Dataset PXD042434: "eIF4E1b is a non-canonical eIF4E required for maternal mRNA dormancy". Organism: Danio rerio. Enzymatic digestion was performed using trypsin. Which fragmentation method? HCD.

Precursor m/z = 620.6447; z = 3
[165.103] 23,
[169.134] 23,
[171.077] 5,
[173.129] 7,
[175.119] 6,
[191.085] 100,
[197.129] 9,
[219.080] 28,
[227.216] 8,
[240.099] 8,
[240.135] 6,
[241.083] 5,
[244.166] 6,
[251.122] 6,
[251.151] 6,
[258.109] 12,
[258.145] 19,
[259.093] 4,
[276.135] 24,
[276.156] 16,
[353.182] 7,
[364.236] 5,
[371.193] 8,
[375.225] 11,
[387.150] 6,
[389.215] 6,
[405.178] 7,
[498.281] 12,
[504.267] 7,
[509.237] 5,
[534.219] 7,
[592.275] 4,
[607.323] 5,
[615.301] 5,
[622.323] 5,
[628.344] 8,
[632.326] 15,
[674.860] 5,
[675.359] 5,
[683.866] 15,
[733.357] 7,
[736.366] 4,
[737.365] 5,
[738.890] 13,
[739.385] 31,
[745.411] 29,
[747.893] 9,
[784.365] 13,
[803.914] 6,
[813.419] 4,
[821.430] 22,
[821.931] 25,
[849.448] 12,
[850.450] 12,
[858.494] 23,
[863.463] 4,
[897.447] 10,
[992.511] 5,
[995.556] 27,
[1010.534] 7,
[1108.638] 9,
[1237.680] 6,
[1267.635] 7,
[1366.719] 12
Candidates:
#1 SMFQEELHIIQEVEK [99%]
Modified residues: none; Protein match: Tudor domain-containing protein 7A (tdrd7a, A6NAF9); Taxon: Danio rerio; Residues the ladder does not order: S1-M2, E14-K15
Assignments:
ion	m/z
a2+	191.085
b2+	219.080
internal-EE-H2O	241.083
internal-LH	251.151
y2-H2O+	258.145
internal-EE	259.093
internal-FQ	276.135
y2+	276.156
internal-LHI	364.236
y3+	375.225
internal-QEE	387.150
internal-FQE	405.178
y8++	498.281
y4+	504.267
internal-EELH	509.237
internal-FQEE	534.219
y5-NH3+	615.301
y5+	632.326
y11-H2O++	674.860
y11-H2O++ isotope	675.359
y11++	683.866
y12-H2O++	738.890
y12-NH3++	739.385
y6+	745.411
y12++	747.893
y13++	821.430
y13++ isotope	821.931
y7+	858.494
y8+	995.556
y9+	1108.638
y10+	1237.680
y11+	1366.719
Probable co-eluting peptide: EQLLQSNPVLEAFGNAK/3 at m/z 620.00, with b2+ 258.109, b3+ 371.193, y4+ 389.215, y6+ 607.323, y7+ 736.366, y8+ 849.448